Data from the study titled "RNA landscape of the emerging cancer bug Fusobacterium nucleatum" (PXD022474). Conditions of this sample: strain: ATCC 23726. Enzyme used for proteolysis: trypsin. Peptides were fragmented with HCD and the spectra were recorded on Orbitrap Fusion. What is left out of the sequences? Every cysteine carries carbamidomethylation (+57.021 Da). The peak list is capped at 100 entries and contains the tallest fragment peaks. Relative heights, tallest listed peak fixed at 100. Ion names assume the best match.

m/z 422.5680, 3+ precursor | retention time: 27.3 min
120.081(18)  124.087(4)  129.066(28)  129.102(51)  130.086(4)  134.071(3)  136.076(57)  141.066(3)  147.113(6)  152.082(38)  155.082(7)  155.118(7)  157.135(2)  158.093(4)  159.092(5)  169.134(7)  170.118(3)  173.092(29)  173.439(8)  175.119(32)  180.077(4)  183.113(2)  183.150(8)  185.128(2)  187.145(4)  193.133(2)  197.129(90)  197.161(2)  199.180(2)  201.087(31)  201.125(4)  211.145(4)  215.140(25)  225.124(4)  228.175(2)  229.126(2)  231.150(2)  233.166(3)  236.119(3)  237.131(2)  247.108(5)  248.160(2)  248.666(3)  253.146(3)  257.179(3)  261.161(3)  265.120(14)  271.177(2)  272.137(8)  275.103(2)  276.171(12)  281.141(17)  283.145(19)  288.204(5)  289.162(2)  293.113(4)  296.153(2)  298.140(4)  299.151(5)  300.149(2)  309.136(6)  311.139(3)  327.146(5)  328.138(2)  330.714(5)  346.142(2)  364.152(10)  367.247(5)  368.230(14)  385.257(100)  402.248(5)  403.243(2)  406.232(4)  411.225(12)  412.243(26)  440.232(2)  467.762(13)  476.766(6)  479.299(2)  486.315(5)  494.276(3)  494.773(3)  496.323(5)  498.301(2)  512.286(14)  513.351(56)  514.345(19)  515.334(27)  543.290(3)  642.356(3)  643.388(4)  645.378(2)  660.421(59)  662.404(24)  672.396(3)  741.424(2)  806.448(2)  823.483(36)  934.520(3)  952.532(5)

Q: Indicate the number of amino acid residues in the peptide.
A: It contains 10 residues.

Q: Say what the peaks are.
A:
* 175.12 = y1 +R
* 288.20 = y2 +I
* 385.26 = y3 +P
* 193.13 = y3^2
* 513.35 = y4 +K
* 257.18 = y4^2
* 660.42 = y5 +F
* 330.71 = y5^2
* 823.48 = y6 +Y
* 412.24 = y6^2
* 952.53 = y7 +E
* 476.77 = y7^2
* 512.29 = y8^2 +A
* 158.09 = y1-NH3
* 271.18 = y2-NH3
* 367.25 = y3-H2O
* 368.23 = y3-NH3
* 496.32 = y4-NH3
* 248.67 = y4-NH3^2
* 643.39 = y5-NH3
* 934.52 = y7-H2O
* 467.76 = y7-H2O^2
* 225.12 = b2-H2O
* 215.14 = a2
* 157.14 = internal-IA-CO
* 173.09 = internal-AE-CO
* 183.15 = internal-PI-CO
* 185.13 = internal-IA
* 201.09 = internal-AE
* 211.15 = internal-PI
* 265.12 = internal-EY-CO
* 275.10 = internal-EY-H2O
* 276.17 = internal-FK
* 283.15 = internal-YF-CO
* 293.11 = internal-EY
* 311.14 = internal-YF
* 346.14 = internal-AEY-H2O
* 364.15 = internal-AEY
* 120.08 = imm F
* 136.08 = imm Y

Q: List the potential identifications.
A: EIAEYFKPIR (0.99)

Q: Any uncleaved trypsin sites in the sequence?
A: No missed cleavages.

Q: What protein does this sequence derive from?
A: HMGL-like protein (oadA, D5RB19), residues 265 to 274.